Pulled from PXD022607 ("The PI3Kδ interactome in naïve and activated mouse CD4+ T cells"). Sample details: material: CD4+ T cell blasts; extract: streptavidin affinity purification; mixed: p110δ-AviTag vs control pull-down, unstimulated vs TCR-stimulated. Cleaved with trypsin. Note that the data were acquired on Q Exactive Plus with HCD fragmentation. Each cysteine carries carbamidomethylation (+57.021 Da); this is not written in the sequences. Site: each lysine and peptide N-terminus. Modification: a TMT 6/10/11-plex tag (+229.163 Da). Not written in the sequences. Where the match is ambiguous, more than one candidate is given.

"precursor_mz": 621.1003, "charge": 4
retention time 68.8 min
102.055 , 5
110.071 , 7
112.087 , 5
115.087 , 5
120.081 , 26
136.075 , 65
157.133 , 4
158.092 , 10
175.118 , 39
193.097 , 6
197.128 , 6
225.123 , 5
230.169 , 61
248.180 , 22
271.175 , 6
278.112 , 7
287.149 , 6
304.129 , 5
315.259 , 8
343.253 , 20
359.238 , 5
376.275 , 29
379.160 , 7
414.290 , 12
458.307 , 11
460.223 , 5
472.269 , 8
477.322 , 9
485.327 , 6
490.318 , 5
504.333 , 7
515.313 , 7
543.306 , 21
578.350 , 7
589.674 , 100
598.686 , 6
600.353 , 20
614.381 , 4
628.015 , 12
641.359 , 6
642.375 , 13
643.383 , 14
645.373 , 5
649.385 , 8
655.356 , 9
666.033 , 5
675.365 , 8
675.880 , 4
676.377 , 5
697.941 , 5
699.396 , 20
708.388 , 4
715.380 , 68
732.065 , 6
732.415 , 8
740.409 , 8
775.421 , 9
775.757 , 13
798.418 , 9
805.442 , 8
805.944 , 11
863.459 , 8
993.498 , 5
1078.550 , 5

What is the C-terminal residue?
Residue: arginine (R).

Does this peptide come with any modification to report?
No modification to report.

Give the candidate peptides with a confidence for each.
LAADDFRLKYENEVALR (99%)

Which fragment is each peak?
102.055: immonium E | 112.087: immonium R-NH3 | 120.081: immonium F | 136.075: immonium Y | 158.092: y1-NH3+ | 175.118: y1+ | 230.169: intact tag | 271.175: y2-NH3+ | 315.259: a1+ | 343.253: b1+ | 359.238: y3+ | 414.290: b2+ | 458.307: y4+ | 485.327: b3+ | 589.674: y12+++ | 600.353: b4+ | 628.015: y13+++ | 675.365: b13+++ | 675.880: y9++ | 676.377: y9++ 13C | 708.388: b14+++ | 715.380: b5+ | 732.065: b15+++ | 993.498: y8+

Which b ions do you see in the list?
b1, b2, b3, b4, b5, b13, b14 and b15.

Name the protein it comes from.
Keratin, type I cytoskeletal 10 (KRT10, P13645, Homo sapiens), residues 229 to 245.

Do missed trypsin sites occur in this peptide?
Missed sites: 2, after R7 and K9.